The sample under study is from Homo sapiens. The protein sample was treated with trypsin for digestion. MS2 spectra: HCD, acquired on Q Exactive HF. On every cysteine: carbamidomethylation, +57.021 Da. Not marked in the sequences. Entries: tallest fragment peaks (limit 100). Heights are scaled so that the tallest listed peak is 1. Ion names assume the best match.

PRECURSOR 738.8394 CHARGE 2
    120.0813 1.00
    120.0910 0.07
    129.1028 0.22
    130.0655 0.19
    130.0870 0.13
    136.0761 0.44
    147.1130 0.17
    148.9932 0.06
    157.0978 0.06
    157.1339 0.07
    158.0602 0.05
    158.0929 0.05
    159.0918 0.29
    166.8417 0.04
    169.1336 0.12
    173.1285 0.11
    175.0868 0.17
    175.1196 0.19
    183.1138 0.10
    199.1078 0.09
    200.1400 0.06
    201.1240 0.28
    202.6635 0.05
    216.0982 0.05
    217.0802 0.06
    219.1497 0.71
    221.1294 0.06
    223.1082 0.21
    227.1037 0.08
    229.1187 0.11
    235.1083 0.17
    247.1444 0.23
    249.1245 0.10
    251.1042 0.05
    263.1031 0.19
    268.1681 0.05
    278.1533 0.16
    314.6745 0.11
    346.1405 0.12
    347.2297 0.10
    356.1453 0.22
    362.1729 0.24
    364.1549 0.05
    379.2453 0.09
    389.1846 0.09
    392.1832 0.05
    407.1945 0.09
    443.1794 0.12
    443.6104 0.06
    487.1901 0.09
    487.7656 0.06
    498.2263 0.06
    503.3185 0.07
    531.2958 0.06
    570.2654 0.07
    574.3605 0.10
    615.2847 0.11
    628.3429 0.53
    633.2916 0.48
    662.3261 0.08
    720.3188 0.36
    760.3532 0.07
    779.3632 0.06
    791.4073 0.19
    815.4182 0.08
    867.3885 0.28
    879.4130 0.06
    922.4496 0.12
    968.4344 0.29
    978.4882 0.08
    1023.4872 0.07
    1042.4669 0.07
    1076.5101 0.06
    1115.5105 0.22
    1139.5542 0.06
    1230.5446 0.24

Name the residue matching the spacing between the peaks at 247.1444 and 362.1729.
Gap: 115.0285 | Match: aspartate (D) | Residue mass: 115.0269

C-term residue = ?
Lysine, i.e. K.

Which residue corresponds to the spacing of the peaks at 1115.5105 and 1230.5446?
The spacing of 115.0341 matches aspartate (D), whose residue mass is 115.0269.

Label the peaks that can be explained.
F immonium 120.0813
a2 219.1497
y5 633.2916
y6 720.3188
y8 968.4344
y7 867.3885
y10 1230.5446
b3 362.1729
b2 247.1444
int PEE 356.1453
y9 1115.5105
y1-H2O 129.1028
int FD 263.1031
int FS 235.1083
y1 147.1130
y2 278.1533
y1-NH3 130.0870
int SPEE 443.1794
y5-H2O 615.2847
int FT 249.1245
int PE-CO 199.1078
y3-H2O 389.1846
y3 407.1945
int PE 227.1037
int FT-CO 221.1294

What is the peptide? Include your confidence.
1. VFDFTFSPEEMK: 99%